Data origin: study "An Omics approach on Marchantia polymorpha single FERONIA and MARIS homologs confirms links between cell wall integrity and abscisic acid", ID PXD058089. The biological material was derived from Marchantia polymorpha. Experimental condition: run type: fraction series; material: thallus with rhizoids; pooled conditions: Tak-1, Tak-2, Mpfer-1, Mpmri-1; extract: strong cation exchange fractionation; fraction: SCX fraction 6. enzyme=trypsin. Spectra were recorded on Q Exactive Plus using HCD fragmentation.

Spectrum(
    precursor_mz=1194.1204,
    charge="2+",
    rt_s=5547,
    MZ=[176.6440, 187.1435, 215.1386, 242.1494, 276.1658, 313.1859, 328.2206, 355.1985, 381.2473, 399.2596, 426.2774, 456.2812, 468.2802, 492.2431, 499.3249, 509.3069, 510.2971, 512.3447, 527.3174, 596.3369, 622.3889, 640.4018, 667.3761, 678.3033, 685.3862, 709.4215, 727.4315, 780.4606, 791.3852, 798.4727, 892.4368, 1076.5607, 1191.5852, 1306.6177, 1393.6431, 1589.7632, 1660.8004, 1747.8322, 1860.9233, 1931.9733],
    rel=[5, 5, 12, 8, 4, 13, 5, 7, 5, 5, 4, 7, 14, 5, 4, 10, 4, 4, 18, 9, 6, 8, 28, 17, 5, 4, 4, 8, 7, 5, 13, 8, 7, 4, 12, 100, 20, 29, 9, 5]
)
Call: TLLQALSAPVSDDALTLGESETR
ID confidence: very strong, 99%
Mods: none
Elemental formula: C101H171N27O39
Calculated mass: 2386.2227 Da
Precursor error: +1.5 ppm
Matched intensity: 83%
Backbone bonds with an ion: 16 of 22
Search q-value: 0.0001
Order not fixed by the main ion series: T1-L2, P9-V10, A14-L15, G18-E19, S20-E21, T22-R23
Ions assigned: a2 at 187.1435 | b2 at 215.1386 | int. LQ at 242.1494 | y2 at 276.1658 | int. LQA at 313.1859 | b3 at 328.2206 | int. SAPV at 355.1985 | int. ALTL at 399.2596 | b4 at 456.2812 | y4 at 492.2431 | a5 at 499.3249 | b5-H2O at 509.3069 | b5-NH3 at 510.2971 | b5 at 527.3174 | b6-H2O at 622.3889 | b6 at 640.4018 | y6 at 678.3033 | b7-H2O at 709.4215 | b7 at 727.4315 | b8-H2O at 780.4606 | y7 at 791.3852 | b8 at 798.4727 | y8 at 892.4368 | y10 at 1076.5607 | y11 at 1191.5852 | y12 at 1306.6177 | y13 at 1393.6431 | y15 at 1589.7632 | y16 at 1660.8004 | y17 at 1747.8322 | y18 at 1860.9233 | y19 at 1931.9733